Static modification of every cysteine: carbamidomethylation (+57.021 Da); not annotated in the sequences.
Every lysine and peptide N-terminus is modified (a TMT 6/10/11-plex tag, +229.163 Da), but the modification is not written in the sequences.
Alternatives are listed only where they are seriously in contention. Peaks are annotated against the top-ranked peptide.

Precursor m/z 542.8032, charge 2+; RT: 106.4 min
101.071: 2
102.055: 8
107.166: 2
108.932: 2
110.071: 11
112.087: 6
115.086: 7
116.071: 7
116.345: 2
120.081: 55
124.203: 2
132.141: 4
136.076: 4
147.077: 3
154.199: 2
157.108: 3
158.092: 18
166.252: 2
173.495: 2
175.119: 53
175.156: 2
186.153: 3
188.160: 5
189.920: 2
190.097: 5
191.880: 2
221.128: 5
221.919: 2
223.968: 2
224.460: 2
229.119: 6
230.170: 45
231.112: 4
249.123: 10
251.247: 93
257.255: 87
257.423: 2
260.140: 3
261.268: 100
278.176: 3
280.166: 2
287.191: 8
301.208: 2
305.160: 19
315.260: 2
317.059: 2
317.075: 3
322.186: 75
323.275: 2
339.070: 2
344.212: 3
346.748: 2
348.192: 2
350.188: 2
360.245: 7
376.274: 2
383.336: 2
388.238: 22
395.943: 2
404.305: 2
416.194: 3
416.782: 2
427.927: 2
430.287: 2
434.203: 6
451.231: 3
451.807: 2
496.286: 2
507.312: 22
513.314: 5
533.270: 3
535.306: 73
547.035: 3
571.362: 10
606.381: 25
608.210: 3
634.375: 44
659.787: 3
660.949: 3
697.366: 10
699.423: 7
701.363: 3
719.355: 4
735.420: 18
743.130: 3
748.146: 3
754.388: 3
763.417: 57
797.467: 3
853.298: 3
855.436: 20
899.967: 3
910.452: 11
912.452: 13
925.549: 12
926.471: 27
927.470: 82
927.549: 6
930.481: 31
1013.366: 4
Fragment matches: 322.186: y2, 535.306: b3, 763.417: b5, 120.081: Imm-F, 175.119: y1, 230.170: tag ion, 634.375: b4, 606.381: a4, 507.312: a3, 388.238: b2, 305.160: y2-NH3, 158.092: y1-NH3, 735.420: a5, 697.366: y5, 287.191: b1, 102.055: Imm-E, 360.245: a2, 434.203: y3-NH3, 112.087: Imm-R-NH3, 451.231: y3, 533.270: y4-NH3, 157.108: y1-H2O, 348.192: int TFV
Likeliest peptide: GTFVEFR [0.98]
Mods: only the fixed ones; Calculated mass: 1083.5916 Da; Error: +0.2 ppm; Bonds covered: 6 of 6; Stretches of unproven order: none

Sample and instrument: Taxon: Mytilus galloprovincialis. Recorded for this sample: run type: fraction series; material: gills; mixed conditions: control, solvent control (acetone) and TDCPP 10 µg/L at 7 and 28 days; extract: high pH reversed-phase peptide fraction; fraction: fraction 5. Proteolytic enzyme: trypsin. Analysis was carried out on LTQ Orbitrap Elite.